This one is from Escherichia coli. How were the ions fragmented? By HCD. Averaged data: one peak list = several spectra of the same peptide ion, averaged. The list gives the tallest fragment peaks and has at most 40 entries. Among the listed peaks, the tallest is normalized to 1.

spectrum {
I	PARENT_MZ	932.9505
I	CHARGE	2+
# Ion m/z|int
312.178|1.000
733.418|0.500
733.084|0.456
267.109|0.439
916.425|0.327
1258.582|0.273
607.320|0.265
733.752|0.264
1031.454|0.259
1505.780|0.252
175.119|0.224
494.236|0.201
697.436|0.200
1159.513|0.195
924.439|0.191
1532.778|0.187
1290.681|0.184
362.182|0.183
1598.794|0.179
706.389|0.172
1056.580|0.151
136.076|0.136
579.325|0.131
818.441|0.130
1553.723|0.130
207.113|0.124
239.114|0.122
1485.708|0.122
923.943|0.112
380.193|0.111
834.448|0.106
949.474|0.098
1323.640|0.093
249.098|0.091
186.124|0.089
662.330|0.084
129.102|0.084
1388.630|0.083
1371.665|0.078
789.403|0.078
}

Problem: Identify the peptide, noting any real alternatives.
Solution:
1) HELNIVQN[Deamidated]NEFVDHR | 99%

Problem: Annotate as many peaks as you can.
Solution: y1 at 175.12, y2 at 312.18, y7 at 916.43, y8 at 1031.45, y9 at 1159.51, y10 at 1258.58, y11 at 1371.67, y12 at 1485.71, y13 at 1598.79, b2 at 267.11, b3 at 380.19, b4 at 494.24, b5 at 607.32, b6 at 706.39, b7 at 834.45, b8 at 949.47, b13 at 1553.72, b2-H2O at 249.10, b3-H2O at 362.18, a2 at 239.11, a5 at 579.33, precursor-H2O++ at 923.94, precursor-NH3++ at 924.44

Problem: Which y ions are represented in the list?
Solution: y1, y2, y7, y8, y9, y10, y11, y12 and y13.

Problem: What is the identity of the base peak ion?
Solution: The peak at m/z 312.178 is assigned to y2, which represents the last 2 residues (HR), charge 1+.

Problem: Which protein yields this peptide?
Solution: Formyltetrahydrofolate deformylase (purU, P37051), residues 30 to 44.

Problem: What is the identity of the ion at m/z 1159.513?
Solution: The m/z 1159.513 peak is y9, meaning the last 9 residues (QNNEFVDHR), charge 1+.